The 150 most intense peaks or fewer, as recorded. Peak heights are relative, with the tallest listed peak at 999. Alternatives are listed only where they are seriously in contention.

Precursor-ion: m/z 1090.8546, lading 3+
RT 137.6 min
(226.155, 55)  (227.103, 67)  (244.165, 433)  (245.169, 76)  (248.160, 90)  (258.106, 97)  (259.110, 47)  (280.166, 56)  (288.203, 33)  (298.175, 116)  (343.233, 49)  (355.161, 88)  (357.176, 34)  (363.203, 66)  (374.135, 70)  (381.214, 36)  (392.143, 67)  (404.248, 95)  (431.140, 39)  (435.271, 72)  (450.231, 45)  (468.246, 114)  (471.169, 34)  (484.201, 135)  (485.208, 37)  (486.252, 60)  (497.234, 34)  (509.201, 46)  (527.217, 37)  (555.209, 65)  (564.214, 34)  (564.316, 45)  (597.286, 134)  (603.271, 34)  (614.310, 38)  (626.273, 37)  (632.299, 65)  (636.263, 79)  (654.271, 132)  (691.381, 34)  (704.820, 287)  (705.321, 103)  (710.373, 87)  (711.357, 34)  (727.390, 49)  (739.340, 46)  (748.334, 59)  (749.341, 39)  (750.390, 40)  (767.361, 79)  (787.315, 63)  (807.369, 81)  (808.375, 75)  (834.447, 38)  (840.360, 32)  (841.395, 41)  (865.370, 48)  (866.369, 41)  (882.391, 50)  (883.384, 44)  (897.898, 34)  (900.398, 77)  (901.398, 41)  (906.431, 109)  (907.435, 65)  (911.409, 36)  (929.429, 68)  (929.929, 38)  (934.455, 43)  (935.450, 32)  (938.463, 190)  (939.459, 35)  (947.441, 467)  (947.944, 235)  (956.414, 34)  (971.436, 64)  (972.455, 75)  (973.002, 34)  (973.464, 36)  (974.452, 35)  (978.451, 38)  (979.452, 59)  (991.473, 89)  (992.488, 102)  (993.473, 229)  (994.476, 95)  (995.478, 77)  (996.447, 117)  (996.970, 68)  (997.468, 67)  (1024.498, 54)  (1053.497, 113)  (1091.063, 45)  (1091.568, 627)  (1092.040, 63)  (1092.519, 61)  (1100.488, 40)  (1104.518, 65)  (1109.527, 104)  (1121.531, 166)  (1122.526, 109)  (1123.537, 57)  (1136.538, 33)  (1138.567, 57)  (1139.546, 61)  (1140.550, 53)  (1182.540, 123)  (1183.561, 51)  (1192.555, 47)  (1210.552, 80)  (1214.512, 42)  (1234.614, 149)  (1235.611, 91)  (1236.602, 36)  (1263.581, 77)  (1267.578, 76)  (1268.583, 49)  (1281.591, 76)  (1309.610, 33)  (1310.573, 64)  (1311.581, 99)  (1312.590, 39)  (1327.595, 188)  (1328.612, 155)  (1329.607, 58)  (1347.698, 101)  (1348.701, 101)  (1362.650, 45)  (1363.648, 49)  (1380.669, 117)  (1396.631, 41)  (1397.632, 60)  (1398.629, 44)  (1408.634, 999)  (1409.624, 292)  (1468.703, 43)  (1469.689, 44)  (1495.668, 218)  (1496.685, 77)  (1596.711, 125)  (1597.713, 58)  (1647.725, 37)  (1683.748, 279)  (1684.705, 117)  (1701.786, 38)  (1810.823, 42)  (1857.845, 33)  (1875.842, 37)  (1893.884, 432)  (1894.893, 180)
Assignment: GEAVDEGEIAENLPEQEILIQSVCETMVPK (very high)
Precursor mass error: -8.1 ppm; Backbone bonds with an ion: 17 of 29; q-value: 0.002
Identified fragments: 244.17 [y2], 343.23 [y3], 807.37 [y7], 906.43 [y8], 993.47 [y9], 497.23 [y9^2], 1121.53 [y10], 1234.61 [y11], 1347.70 [y12], 258.11 [b3], 357.18 [b4], 787.32 [b8], 900.40 [b9], 971.44 [b10], 1100.49 [b11], 1214.51 [b12], 1327.60 [b13], 1810.82 [b17], 226.16 [y2-H2O], 1104.52 [y10-NH3], 882.39 [b9-H2O], 1309.61 [b13-H2O], 1310.57 [b13-NH3], 355.16 [internal-PEQ], 431.14 [internal-DEGE], 468.25 [internal-LPEQ], 484.20 [internal-PEQE], 597.29 [internal-PEQEI], 710.37 [internal-PEQEIL], 245.17 [y2 M+1], 485.21 [internal-PEQE M+1], 808.38 [y7 M+1], 901.40 [b9 M+1], 907.44 [y8 M+1], 994.48 [y9 M+1], 995.48 [y9 M+2], 1122.53 [y10 M+1], 1123.54 [y10 M+2], 1235.61 [y11 M+1], 1311.58 [b13-NH3 M+1], 1312.59 [b13-NH3 M+2], 1348.70 [y12 M+1]

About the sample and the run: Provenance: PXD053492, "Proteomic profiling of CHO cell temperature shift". Sample species: Cricetulus griseus. Digestion enzyme: trypsin. Spectra were acquired by HCD fragmentation; the instrument was Orbitrap Eclipse.